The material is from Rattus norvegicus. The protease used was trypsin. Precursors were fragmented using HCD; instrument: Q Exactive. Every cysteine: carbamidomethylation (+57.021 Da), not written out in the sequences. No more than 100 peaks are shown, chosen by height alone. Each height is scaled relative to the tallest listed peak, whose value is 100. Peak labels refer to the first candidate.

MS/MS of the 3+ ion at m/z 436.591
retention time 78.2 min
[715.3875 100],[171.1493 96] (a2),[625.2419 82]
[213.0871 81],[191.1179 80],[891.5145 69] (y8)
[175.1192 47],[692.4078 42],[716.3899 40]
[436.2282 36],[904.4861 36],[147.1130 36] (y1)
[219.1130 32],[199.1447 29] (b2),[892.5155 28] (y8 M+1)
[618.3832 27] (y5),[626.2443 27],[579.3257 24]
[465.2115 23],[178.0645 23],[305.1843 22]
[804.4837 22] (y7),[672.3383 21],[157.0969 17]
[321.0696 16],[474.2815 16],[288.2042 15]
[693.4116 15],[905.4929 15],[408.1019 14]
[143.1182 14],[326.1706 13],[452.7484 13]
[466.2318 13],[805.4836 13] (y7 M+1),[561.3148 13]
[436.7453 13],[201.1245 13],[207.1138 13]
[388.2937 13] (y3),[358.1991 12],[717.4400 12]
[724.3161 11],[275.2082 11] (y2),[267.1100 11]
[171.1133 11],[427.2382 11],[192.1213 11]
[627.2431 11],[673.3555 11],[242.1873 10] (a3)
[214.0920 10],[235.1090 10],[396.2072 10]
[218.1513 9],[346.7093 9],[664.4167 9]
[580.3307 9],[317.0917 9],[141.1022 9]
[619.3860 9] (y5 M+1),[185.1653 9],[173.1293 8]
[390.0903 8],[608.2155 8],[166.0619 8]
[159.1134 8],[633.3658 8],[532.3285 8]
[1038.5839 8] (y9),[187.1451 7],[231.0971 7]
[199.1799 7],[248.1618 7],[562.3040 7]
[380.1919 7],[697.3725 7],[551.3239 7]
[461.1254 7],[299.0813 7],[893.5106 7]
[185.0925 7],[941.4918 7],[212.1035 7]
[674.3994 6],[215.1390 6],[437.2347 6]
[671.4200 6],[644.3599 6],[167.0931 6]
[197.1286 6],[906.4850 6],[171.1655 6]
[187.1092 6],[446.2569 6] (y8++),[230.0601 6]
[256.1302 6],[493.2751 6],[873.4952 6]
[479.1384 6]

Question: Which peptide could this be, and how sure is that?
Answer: VVAFSSVTELKK (99%)